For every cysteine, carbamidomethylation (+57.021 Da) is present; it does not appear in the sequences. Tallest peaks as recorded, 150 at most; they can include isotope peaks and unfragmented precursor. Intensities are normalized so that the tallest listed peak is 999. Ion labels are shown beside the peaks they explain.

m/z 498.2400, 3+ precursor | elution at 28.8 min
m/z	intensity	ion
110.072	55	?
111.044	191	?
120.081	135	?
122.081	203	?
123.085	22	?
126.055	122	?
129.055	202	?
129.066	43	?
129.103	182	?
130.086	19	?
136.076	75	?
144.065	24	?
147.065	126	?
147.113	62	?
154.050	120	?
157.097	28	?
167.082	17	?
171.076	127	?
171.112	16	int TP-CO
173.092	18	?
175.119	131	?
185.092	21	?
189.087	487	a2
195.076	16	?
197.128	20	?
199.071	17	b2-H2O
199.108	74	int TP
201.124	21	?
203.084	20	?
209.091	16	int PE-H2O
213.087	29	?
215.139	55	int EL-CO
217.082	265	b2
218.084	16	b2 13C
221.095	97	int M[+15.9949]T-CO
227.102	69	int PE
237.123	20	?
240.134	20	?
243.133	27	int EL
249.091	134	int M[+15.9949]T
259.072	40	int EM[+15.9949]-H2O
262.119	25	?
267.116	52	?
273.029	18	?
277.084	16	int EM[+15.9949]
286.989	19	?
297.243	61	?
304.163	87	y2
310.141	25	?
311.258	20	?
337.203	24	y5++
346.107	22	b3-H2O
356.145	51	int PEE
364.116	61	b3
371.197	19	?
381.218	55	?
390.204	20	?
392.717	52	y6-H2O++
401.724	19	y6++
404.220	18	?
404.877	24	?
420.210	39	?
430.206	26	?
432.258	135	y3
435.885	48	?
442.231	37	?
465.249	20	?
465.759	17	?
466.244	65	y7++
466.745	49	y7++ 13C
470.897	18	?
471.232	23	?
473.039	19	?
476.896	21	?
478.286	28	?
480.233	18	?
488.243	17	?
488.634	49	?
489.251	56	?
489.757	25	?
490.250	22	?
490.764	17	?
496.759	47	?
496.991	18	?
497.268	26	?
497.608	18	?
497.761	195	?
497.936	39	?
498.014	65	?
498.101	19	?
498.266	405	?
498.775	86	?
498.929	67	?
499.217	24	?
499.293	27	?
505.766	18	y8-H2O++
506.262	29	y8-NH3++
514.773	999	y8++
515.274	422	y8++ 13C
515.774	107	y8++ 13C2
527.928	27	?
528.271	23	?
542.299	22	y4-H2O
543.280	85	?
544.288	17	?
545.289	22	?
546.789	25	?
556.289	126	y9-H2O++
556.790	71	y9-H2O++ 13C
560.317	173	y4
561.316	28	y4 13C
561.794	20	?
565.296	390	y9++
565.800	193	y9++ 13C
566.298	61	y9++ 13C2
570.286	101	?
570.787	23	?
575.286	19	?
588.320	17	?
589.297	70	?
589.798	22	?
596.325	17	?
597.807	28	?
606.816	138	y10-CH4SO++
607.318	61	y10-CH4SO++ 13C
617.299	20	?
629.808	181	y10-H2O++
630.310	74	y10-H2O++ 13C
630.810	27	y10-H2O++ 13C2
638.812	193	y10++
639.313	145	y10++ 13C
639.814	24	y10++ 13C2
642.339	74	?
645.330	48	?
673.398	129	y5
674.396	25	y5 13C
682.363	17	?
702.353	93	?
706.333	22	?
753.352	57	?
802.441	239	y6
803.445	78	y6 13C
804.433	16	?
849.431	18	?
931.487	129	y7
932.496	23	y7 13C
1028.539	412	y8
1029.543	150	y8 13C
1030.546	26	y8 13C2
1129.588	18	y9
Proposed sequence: SEM[+15.9949]TPEELQKRE [90%]
Modifications: oxidation on M3; Formula: C60H101N17O25S; Theoretical neutral mass: 1491.6875 Da; Error: +7.1 ppm; Order not shown by the fragments: S1-E2, R11-E12

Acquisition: Material from Homo sapiens was analysed. Method used for fragmentation: HCD.